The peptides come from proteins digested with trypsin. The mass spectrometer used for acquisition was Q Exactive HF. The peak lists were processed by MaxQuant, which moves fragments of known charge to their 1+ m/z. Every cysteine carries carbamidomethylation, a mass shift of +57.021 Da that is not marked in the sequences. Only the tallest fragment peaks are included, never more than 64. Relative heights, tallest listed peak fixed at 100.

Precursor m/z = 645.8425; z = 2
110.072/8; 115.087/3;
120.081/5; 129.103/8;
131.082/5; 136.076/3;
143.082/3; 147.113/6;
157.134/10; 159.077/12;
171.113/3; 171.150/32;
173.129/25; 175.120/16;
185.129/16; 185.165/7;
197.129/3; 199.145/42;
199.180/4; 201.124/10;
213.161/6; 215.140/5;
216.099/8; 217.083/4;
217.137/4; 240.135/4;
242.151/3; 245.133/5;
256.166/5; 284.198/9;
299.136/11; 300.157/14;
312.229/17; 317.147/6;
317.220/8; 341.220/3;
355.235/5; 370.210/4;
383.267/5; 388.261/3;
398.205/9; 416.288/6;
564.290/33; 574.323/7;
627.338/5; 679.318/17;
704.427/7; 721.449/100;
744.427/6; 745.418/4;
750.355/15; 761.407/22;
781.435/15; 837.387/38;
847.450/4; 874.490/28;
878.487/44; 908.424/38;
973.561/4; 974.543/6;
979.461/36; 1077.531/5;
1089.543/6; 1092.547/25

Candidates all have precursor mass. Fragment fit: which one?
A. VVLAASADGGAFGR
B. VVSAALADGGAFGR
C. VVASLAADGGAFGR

A: VVLAASADGGAFGR.

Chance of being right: 99%
Assignments: imm(F) = 120.081, a2 = 171.150, y1 = 175.120, b2 = 199.145, LAA internal = 256.166, VLA internal = 284.198, b3 = 312.229, VLAA internal = 355.235, b4 = 383.267, y6 = 564.290, y7 = 679.318, y8 = 750.355, y9 = 837.387, y10 = 908.424, y11 = 979.461, y12 = 1092.547